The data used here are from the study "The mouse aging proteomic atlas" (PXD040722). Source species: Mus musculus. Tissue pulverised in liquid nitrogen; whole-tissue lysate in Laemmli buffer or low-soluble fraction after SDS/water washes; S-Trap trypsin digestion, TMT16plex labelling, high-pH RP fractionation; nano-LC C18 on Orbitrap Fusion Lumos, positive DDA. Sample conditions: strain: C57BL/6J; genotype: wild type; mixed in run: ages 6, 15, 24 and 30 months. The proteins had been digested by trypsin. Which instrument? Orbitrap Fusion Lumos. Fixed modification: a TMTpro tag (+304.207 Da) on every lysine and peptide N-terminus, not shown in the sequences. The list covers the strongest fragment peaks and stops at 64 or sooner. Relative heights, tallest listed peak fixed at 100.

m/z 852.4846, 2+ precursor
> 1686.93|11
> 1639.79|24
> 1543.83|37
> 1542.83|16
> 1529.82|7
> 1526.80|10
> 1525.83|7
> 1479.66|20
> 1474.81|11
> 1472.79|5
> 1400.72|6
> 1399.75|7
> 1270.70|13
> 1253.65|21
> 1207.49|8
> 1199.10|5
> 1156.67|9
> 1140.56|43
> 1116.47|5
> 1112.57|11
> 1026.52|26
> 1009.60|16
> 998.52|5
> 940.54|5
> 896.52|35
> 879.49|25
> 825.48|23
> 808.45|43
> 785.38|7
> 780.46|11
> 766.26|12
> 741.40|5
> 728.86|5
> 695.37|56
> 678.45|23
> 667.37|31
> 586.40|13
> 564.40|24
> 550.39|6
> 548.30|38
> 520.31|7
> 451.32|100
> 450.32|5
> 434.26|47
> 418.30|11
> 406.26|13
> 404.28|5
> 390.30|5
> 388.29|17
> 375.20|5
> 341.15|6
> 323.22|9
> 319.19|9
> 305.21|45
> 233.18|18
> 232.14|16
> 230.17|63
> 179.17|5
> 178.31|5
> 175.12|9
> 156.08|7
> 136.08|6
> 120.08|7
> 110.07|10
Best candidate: ENFIW[+31.9898]NLK (fairly confident)
Formula: C67[13C]14H124N14[15N]4O21; Mass error: +0.4 ppm; Matched intensity: 59%; Bond coverage: 7 of 7; Observed mass: 1702.955 Da
Assignments:
imm. F 120.08
intact tag 305.21
internal-NFI 375.20
a1 406.26
b1 434.26
y1 451.32
a2 520.31
b2 548.30
y2 564.40
a3 667.37
y3 678.45
b3 695.37
a4 780.46
b4 808.45
y4-17 879.49
y4 896.52
a5 998.52
y5 1009.60
b5 1026.52
a6 1112.57
b6 1140.56
y6 1156.67
b7 1253.65
y7 1270.70